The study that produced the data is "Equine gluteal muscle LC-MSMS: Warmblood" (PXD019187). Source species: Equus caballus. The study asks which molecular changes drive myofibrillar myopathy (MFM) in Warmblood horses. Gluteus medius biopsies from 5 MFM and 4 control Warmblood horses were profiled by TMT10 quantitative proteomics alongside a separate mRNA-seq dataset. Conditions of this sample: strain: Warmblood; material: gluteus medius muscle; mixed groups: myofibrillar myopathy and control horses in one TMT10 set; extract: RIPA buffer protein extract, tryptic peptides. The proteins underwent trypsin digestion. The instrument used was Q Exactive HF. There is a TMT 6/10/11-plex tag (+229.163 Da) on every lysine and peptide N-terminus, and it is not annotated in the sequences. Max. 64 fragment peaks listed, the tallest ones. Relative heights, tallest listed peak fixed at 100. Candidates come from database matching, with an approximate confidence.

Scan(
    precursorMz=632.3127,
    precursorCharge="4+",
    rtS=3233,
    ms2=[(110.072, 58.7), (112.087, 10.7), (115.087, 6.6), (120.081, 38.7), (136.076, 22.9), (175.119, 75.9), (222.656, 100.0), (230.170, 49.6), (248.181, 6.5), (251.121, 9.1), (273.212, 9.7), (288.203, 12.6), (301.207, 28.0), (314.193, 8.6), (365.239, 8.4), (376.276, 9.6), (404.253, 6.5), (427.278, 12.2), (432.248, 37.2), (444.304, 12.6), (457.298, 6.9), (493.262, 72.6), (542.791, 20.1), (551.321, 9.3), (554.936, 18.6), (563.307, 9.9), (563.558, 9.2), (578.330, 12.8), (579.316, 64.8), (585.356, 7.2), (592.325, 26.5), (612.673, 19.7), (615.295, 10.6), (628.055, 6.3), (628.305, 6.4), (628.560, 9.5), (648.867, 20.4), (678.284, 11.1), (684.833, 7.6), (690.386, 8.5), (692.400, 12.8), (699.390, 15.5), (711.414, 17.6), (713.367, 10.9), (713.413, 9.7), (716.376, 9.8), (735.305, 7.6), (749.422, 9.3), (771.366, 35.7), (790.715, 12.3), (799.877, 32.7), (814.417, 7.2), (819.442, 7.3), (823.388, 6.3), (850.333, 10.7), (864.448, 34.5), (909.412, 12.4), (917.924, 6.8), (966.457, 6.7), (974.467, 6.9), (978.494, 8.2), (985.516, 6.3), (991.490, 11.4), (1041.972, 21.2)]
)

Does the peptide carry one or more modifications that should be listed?
No, none to report.

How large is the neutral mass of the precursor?
Neutral mass = 4 × (m/z − 1.00728) = 2525.222 Da.

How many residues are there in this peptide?
It contains 20 residues.

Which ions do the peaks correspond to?
- y1 +R, 175.119
- y3 +IR, 444.304
- y3^2, 222.656
- y9, 985.516
- y9^2, 493.262
- y11^2 +ED, 615.295
- y14^3 +NYR, 554.936
- y16^2 +GD, 917.924
- y17^2 +L, 974.467
- b1 +A, 301.207
- b2 +M, 432.248
- b3 +F, 579.316
- b4 +L, 692.400
- b5 +G, 749.422
- b6 +D, 864.448
- b7 +N, 978.494
- b11^2, 771.366
- b12^2 +G, 799.877
- b17^2, 1041.972
- y2-17, 314.193
- y3-17, 427.278
- y6-17, 713.367
- y7-17, 814.417
- y12-17^2, 684.833
- y14-17^2, 823.388
- y16-17^2, 909.412
- a1, 273.212
- a2, 404.253
- a3, 551.321
- precursor-17^4, 628.055
- imm(R-17), 112.087
- imm(F), 120.081
- imm(Y), 136.076
- cleaved tag, 230.170
- precursor-17^4 13C, 628.305
- precursor-17^4 13C2, 628.560

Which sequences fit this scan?
AMFLGDNYREDGPTGNDIRR [0.99]

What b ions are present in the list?
b1, b2, b3, b4, b5, b6, b7, b11, b12 and b17.

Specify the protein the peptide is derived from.
AMP deaminase (AMPD1, A0A9L0TJD4), residues 698 to 717.

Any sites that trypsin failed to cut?
2 missed, following R9 and R19.